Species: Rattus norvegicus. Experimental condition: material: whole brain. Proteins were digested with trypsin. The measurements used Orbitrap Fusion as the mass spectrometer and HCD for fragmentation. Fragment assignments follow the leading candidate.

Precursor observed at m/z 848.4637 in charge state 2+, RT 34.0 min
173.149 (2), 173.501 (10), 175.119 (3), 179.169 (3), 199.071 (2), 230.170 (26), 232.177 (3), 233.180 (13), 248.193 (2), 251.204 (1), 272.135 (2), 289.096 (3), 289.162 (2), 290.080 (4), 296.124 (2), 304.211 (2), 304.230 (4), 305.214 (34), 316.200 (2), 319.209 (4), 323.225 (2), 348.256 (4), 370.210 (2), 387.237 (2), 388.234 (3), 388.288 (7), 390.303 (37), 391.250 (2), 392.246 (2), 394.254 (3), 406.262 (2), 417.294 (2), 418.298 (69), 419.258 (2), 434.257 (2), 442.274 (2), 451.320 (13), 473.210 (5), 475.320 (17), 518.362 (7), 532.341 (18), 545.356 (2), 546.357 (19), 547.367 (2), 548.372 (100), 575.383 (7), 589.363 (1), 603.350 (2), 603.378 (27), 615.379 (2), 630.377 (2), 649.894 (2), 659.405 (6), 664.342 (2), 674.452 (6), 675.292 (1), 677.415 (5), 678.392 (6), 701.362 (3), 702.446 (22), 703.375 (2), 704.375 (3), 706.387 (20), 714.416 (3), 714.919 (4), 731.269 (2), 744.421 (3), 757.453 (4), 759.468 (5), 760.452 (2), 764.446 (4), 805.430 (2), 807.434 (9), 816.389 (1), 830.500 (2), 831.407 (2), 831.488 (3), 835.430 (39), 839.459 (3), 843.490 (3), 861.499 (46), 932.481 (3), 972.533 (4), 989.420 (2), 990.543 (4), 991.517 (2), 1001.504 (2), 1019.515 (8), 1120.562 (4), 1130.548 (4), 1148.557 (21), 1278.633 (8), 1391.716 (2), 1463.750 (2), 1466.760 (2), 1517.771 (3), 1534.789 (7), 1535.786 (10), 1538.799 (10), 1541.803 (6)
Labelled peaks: {"451.320": "y1 +K[TMTpro]", "548.372": "y2 +P", "677.415": "y3 +E", "764.446": "y4 +S", "861.499": "y5 +P", "990.543": "y6 +E", "1278.633": "y9 +GAC[Carbamidomethyl]", "418.298": "b1 +[TMTpro]-I", "475.320": "b2 +G", "546.357": "b3 +A", "706.387": "b4 +C[Carbamidomethyl]", "835.430": "b5 +E", "932.481": "b6 +P", "1019.515": "b7 +S", "1148.557": "b8 +E", "659.405": "y3-H2O", "843.490": "y5-H2O", "972.533": "y6-H2O", "1001.504": "b7-H2O", "1130.548": "b8-H2O", "390.303": "a1", "518.362": "a3", "678.392": "a4", "807.434": "a5", "991.517": "a7", "1120.562": "a8", "839.459": "p-H2O 2+", "289.096": "int. GAC[Carbamidomethyl]", "290.080": "int. C[Carbamidomethyl]E", "305.214": "cleaved tag"}
Interpretation: [TMTpro]-IGAC[Carbamidomethyl]EPSEPK[TMTpro] (almost certain, 99%)
Modifications: a TMTpro tag on the N-terminus, carbamidomethylation on C4 and a TMTpro tag on K10; Molecular formula: C61[13C]14H124N14[15N]4O23S; Calculated mass: 1694.9159 Da; Error: -1.8 ppm; Cleavages seen: 9 of 9; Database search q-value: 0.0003; Taxon: Rattus norvegicus; Precursor neutral mass: 1694.913 Da; Order taken from the database: none